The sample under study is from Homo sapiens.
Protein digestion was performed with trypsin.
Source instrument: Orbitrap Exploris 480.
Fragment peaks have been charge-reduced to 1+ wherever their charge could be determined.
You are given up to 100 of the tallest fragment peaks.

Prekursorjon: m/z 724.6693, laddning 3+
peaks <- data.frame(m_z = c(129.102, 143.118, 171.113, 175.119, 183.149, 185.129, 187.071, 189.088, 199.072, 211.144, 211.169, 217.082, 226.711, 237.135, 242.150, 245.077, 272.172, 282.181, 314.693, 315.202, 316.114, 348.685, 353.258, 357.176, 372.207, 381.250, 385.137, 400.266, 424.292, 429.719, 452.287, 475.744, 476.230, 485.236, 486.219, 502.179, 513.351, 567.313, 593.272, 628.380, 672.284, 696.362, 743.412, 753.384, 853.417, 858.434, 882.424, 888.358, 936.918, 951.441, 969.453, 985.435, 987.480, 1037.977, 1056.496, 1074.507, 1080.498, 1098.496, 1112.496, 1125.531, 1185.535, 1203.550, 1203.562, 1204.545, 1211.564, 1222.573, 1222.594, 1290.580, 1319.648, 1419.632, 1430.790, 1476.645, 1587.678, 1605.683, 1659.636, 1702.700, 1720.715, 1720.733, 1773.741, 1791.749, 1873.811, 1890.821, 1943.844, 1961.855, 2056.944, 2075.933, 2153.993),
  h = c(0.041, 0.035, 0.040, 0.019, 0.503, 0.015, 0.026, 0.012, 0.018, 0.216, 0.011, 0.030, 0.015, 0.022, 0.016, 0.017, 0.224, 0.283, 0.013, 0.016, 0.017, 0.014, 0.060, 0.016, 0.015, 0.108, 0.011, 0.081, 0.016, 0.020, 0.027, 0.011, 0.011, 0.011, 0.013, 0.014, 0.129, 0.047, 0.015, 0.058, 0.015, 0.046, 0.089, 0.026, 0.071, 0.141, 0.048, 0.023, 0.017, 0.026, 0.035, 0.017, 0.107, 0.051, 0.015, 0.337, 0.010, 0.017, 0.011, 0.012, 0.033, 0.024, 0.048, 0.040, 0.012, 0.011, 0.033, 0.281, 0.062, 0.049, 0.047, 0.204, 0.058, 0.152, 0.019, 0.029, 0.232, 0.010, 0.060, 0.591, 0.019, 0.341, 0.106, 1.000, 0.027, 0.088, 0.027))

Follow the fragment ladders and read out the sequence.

Since the precursor at m/z 724.6693 has charge 3+, its neutral mass is 2170.986 Da.

y series, read from the C-terminus, beginning at water plus a proton (19.018):
y1 175.119: +156.101 = R
y2 272.172: +97.053 = P
y3 400.266: +128.094 = K
y4 513.351: +113.085 = L/I
y5 628.380: +115.029 = D
y6 743.412: +115.032 = D
y7 858.434: +115.022 = D
y8 987.480: +129.046 = E
y9 1074.507: +87.027 = S
y10 1203.550: +129.043 = E
y11 1290.580: +87.030 = S
y12 1419.632: +129.052 = E
y13 1476.645: +57.013 = G
y14 1605.683: +129.038 = E
y15 1720.715: +115.032 = D
y16 1791.749: +71.034 = A
y17 1890.821: +99.072 = V
y18 1961.855: +71.034 = A
Between the last y ion and the whole peptide (MH+): 210.14 = a mass that would fit L/I + P

For the b series, read from the N-terminus and start from a proton (1.007):
b2 211.144: +210.137 = a mass that would fit L/I + P
b3 282.181: +71.037 = A
b4 381.250: +99.069 = V
b5 452.287: +71.037 = A
b6 567.313: +115.026 = D
b7 696.362: +129.049 = E
b8 753.384: +57.022 = G
b9 882.424: +129.040 = E
b10 969.453: +87.029 = S
b11 1098.496: +129.043 = E
b12 1185.535: +87.039 = S

What the steps support is [210.137]AVADEGESESEDDDLKPR; they leave the rest open. L is written for L/I.

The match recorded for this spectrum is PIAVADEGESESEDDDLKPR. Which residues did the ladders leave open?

210.137 Da is PI, whose residues add up to 210.137.
The peptide's calculated mass is 2170.987 Da.

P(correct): 99%
Ion assignments:
143.118 → int AV-CO
171.113 → int AV
175.119 → y_1
183.149 → a_2
185.129 → int IA
187.071 → int AD
189.088 → int ES-CO
199.072 → int ES-H2O
211.144 → b_2
217.082 → int ES
242.150 → int AVA
245.077 → int DE
272.172 → y_2
282.181 → b_3
314.693 → y_5 2+
316.114 → int ADE
353.258 → a_4
357.176 → int AVAD
372.207 → y_6 2+
381.250 → b_4
400.266 → y_3
424.292 → a_5
429.719 → y_7 2+
452.287 → b_5
485.236 → y_8-H2O 2+
513.351 → y_4
567.313 → b_6
593.272 → y_10-H2O 2+
628.380 → y_5
696.362 → b_7
743.412 → y_6
753.384 → b_8
858.434 → y_7
882.424 → b_9
936.918 → y_17-H2O 2+
951.441 → b_10-H2O
969.453 → b_10
987.480 → y_8
1037.977 → y_19 2+
1056.496 → y_9-H2O
1074.507 → y_9
1098.496 → b_11
1185.535 → b_12
1203.550 → y_10
1290.580 → y_11
1419.632 → y_12
1476.645 → y_13
1587.678 → y_14-H2O
1605.683 → y_14
1659.636 → b_16
1702.700 → y_15-H2O
1720.715 → y_15
1773.741 → y_16-H2O
1791.749 → y_16
1873.811 → y_17-NH3
1890.821 → y_17
1943.844 → y_18-H2O
1961.855 → y_18
2056.944 → y_19-H2O